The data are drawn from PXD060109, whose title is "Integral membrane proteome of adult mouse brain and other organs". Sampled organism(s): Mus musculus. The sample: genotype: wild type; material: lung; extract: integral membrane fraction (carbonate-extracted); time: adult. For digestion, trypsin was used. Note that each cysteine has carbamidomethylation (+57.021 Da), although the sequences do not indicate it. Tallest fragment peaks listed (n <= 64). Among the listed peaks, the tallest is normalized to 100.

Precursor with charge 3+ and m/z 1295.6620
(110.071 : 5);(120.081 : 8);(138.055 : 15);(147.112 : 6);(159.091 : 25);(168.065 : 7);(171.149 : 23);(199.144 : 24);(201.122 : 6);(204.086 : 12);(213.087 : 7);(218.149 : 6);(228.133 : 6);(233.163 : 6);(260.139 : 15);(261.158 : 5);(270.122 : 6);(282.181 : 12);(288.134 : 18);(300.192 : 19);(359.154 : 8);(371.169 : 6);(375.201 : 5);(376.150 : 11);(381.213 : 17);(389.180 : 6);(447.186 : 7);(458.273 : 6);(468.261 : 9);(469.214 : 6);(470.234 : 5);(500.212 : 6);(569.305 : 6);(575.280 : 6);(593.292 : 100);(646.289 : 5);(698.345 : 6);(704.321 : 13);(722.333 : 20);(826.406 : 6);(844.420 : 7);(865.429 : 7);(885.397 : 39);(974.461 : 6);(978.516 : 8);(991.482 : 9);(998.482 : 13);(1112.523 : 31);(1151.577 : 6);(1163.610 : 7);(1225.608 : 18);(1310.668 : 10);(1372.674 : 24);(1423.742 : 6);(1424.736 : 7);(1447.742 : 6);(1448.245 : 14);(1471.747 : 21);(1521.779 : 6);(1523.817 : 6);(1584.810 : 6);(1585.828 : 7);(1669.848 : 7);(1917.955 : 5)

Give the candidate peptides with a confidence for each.
VVTWTEQFPYAHPLWLGQFIVFLNIYEPDYAK
Reliability: 0.99
Close rivals: none found

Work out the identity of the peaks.
ion	m/z
imm(H)	110.071
imm(F)	120.081
y1	147.112
imm(W)	159.091
a2	171.149
b2	199.144
y2-NH3	201.122
int(PD)	213.087
y2	218.149
int(LN)	228.133
int(FI-CO)	233.163
int(TW-CO)	260.139
int(FI)	261.158
int(TW-H2O)	270.122
b3-H2O	282.181
int(TW)	288.134
b3	300.192
int(TEQ)	359.154
int(TWT-H2O)	371.169
int(FLN)	375.201
int(PDY)	376.150
y3	381.213
int(TWT)	389.180
int(PDYA)	447.186
b4-H2O	468.261
b5-H2O	569.305
y5-H2O	575.280
y5	593.292
b6-H2O	698.345
y6-H2O	704.321
y6	722.333
b7-H2O	826.406
b7	844.420
y7	885.397
b8-NH3	974.461
b8	991.482
y8	998.482
y9	1112.523
y10	1225.608
y11	1372.674
y24^2+	1447.742
y24^2+ isotope	1448.245
y12	1471.747
y13	1584.810
b14	1669.848

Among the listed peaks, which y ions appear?
y1, y2, y3, y5, y6, y7, y8, y9, y10, y11, y12, y13 and y24.